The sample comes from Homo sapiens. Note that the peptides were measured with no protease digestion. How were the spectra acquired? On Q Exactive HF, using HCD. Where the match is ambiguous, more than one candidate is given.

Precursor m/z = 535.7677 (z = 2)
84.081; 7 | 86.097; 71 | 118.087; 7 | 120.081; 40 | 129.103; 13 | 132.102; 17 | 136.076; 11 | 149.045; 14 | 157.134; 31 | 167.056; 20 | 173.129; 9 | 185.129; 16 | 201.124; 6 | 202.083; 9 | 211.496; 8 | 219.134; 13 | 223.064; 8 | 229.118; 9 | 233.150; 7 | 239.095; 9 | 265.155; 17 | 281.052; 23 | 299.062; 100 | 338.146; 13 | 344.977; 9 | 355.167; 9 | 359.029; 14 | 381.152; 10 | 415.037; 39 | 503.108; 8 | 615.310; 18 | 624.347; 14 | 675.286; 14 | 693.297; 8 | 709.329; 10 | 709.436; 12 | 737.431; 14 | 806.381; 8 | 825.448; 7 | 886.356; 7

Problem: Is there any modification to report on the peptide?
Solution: Modifications to report: none.

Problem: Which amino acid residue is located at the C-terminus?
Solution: V (valine).

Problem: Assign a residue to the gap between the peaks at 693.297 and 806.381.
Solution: They sit 113.084 apart, and that matches leucine or isoleucine (L/I) (residue mass 113.084).

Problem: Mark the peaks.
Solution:
86.097: imm. L/I
120.081: imm. F
265.155: y2+
675.286: b6-H2O+
338.146: b6-H2O++
381.152: b3+
806.381: b7+
693.297: b6+
118.087: y1+

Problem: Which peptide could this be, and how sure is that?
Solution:
  HQDPQSIFV [good]

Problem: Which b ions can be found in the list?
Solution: b3, b6 and b7.

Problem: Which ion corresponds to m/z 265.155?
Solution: m/z 265.155 represents y2+, namely the last 2 residues (FV), charge 1+.

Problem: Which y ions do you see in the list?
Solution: y1 and y2.